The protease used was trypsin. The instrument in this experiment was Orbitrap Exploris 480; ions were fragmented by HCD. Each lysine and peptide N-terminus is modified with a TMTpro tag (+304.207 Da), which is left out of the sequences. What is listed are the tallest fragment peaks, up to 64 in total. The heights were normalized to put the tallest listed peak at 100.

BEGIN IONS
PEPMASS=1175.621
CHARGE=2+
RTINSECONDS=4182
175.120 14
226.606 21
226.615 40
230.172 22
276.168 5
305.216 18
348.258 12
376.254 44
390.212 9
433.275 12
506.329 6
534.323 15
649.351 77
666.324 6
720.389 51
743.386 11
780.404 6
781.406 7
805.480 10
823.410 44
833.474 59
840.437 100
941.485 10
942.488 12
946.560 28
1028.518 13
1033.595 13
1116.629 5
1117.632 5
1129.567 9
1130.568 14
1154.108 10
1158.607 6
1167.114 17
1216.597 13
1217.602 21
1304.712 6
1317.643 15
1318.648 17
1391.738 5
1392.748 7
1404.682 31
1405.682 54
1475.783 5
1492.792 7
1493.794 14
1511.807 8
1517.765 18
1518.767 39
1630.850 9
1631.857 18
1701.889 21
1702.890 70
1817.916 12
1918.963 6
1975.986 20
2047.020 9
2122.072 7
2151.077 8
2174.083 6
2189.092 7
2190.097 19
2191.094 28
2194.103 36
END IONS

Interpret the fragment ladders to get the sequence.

Precursor: m/z 1175.621; charge: 2+; neutral mass: 2349.227 Da.

From a start of water plus a proton (19.018), the y ions read from the C-terminal end:
y1 175.120: +156.102 = R
y2 276.168: +101.048 = T
y3 390.212: +114.044 = N
y ion 743.386: +353.174 = unidentified residues
y ion 840.437: +97.051 = P
y ion 941.485: +101.048 = T
y ion 1028.518: +87.033 = S
y ion 1129.567: +101.049 = T
y ion 1216.597: +87.030 = S
y ion 1317.643: +101.046 = T
y ion 1404.682: +87.039 = S
y ion 1517.765: +113.083 = L/I
y ion 1630.850: +113.085 = L/I
y ion 1701.889: +71.039 = A
The gap from the last y ion to the whole peptide (MH+) is 648.35, which corresponds to unidentified residues

b series, N-terminal residue first, counted from a proton (1.007):
b1 376.254: +375.247 = A with the terminal +304.21
b2 433.275: +57.021 = G
b3 534.323: +101.048 = T
b4 649.351: +115.028 = D
b5 720.389: +71.038 = A
b6 833.474: +113.085 = L/I
b7 946.560: +113.086 = L/I
b8 1033.595: +87.035 = S

Together the steps give AGTDALLSTSTSTP<353.174>NTR, with each open stretch written as its mass. Each L may be isoleucine.

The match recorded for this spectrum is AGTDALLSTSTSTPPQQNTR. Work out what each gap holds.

353.174 Da is PQQ, whose residues add up to 353.170.
The peptide's calculated mass is 2349.210 Da.

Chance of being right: 99%
Fragment ions: 175.120 y1 | 276.168 y2 | 305.216 whole tag | 348.258 a1 | 376.254 b1 | 390.212 y3 | 433.275 b2 | 506.329 a3 | 534.323 b3 | 649.351 b4 | 666.324 PPQQNT internal | 720.389 b5 | 743.386 y6 | 805.480 a6 | 823.410 y7-NH3 | 833.474 b6 | 840.437 y7 | 941.485 y8 | 946.560 b7 | 1028.518 y9 | 1033.595 b8 | 1116.629 b9-H2O | 1117.632 b9-H2O iso1 | 1129.567 y10 | 1167.114 precursor-NH3^2+ | 1216.597 y11 | 1304.712 b11-H2O | 1317.643 y12 | 1318.648 y12 iso1 | 1391.738 b12-H2O | 1392.748 b12-H2O iso1 | 1404.682 y13 | 1492.792 b13-H2O | 1517.765 y14 | 1630.850 y15 | 1701.889 y16